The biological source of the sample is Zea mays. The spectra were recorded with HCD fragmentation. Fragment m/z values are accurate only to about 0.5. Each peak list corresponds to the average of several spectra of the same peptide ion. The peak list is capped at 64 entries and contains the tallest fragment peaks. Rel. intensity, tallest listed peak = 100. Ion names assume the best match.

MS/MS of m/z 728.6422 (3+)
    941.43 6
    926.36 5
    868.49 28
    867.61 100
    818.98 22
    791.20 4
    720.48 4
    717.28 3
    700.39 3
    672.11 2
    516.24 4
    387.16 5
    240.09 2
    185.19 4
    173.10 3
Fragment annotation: y(5)-17 700.39, y(5) 717.28, y(13)^2 818.98, y(14)^2 867.61, y(7)-17 926.36
Possible sequences:
1. TDSFPGMEFDNPERPEC[Carbamidomethyl]R, about even